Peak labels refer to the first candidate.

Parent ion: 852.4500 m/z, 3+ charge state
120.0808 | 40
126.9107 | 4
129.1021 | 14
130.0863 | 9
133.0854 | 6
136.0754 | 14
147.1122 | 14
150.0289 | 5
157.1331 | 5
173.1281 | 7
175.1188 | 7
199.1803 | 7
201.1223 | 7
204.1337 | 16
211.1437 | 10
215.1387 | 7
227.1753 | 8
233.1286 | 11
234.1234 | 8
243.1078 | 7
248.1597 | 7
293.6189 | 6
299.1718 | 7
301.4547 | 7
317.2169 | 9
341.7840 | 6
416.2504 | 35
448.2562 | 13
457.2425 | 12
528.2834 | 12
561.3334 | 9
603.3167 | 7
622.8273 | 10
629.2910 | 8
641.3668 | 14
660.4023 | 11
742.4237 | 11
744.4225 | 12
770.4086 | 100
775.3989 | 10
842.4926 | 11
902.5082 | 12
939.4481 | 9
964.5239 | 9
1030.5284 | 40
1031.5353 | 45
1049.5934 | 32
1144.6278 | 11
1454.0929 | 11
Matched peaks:
mz,ion
120.0808,immonium F
129.1021,y1-H2O+
130.0863,y1-NH3+
136.0754,immonium Y
147.1122,y1+
204.1337,y2+
215.1387,IT internal
243.1078,NQ internal
317.2169,y3+
448.2562,y4+
457.2425,b4+
528.2834,b5+
561.3334,y5+
622.8273,b11++
641.3668,b6+
660.4023,y6+
770.4086,b7+
902.5082,y8+
939.4481,b16-NH3++
1030.5284,b9+
1031.5353,b9+ iso1
1049.5934,y9+
Proposed peptide: RTAQAIEPYITNFFNQVLMLGK at M+1 - 0.60; or RTAQAIEPYITN(deam)FFNQVLMLGK - 0.25
Deamidation and a 13C precursor both add about 1 Da.
Organism: Homo sapiens

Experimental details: The biological material was derived from Homo sapiens. Recorded for this sample: run type: fraction series; strain: HEK293; material: cells; dose: 1 mg peptide; fraction: 06. Proteins were subjected to digestion with trypsin. Method used for fragmentation: HCD.